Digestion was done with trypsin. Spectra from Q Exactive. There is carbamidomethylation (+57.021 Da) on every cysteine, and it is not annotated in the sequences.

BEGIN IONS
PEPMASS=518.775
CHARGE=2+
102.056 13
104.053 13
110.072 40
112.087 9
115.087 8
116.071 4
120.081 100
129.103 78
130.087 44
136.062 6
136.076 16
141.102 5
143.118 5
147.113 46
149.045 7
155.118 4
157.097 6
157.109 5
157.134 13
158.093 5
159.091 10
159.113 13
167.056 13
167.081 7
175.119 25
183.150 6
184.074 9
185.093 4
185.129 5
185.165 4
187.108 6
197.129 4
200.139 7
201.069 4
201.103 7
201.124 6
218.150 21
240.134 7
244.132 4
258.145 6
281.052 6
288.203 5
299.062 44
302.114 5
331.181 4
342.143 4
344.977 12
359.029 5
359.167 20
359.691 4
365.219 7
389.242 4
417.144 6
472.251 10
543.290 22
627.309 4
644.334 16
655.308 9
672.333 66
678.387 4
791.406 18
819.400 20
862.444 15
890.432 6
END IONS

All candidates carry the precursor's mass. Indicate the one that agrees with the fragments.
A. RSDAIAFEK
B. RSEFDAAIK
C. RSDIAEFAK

The answer is C. Count the b and y ions that match: 5 for A, 2 for B and 10 for C.

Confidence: high
What each peak is: 102.06 = imm(E), 112.09 = imm(R-NH3), 120.08 = imm(F), 129.10 = y1-H2O, 130.09 = y1-NH3, 147.11 = y1, 157.13 = internal-IA-CO, 185.13 = internal-IA, 200.14 = y2-H2O, 201.12 = y2-NH3, 218.15 = y2, 331.18 = y6-NH3^2, 342.14 = b3-NH3, 359.17 = b3, 365.22 = y3, 472.25 = b4, 543.29 = b5, 644.33 = a6, 655.31 = b6-NH3, 672.33 = b6, 678.39 = y6, 791.41 = a7, 819.40 = b7, 862.44 = a8, 890.43 = b8